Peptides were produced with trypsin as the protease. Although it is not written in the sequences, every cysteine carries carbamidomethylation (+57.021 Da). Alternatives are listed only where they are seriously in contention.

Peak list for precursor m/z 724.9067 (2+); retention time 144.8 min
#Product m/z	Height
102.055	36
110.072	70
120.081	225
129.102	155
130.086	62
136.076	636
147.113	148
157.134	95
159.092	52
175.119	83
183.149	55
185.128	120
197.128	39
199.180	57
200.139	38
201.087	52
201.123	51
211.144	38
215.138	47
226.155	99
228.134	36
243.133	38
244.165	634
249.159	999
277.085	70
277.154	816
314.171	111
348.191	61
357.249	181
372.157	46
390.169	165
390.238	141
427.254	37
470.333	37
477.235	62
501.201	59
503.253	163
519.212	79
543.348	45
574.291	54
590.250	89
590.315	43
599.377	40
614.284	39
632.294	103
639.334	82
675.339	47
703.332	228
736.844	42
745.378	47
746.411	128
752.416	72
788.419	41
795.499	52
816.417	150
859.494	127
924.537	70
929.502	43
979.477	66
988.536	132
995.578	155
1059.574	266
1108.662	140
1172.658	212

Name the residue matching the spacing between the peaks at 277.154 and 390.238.
Taking the difference yields 113.084, in agreement with leucine or isoleucine (L/I), residue mass 113.084.

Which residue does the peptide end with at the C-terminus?
Lysine, i.e. K.

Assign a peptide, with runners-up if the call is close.
IYLAEIM(+15.99)EIIPK
Match probability: 99%

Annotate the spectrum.
102.055 (Imm-E), 129.102 (y1-H2O), 130.086 (y1-NH3), 136.076 (Imm-Y), 147.113 (y1), 157.134 (internal LA-CO), 183.149 (internal IP-CO), 185.128 (internal LA), 201.087 (internal AE), 211.144 (internal IP), 215.138 (internal EI-CO), 226.155 (y2-H2O), 243.133 (internal EI), 244.165 (y2), 249.159 (a2), 277.085 (internal M(+15.99)E), 277.154 (b2), 314.171 (internal LAE), 348.191 (internal YLA), 357.249 (y3), 372.157 (internal EIM(+15.99)-H2O), 390.169 (internal EIM(+15.99)), 390.238 (b3), 427.254 (internal LAEI), 470.333 (y4), 477.235 (internal YLAE), 503.253 (internal IM(+15.99)EI), 519.212 (internal EIM(+15.99)E), 590.315 (b5), 599.377 (y5), 746.411 (y6), 795.499 (y7-CH4SO), 859.494 (y7), 924.537 (y8-CH4SO), 979.477 (b8), 988.536 (y8), 995.578 (y9-CH4SO), 1059.574 (y9), 1108.662 (y10-CH4SO), 1172.658 (y10)

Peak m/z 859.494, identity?
m/z 859.494, ion y7, the last 7 residues (IMEIIPK), charge 1+.

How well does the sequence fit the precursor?
Compared with the calculated m/z (724.9071), the error amounts to -0.5 ppm.

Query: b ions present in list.
b2, b3, b5 and b8.

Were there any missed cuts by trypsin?
There are none.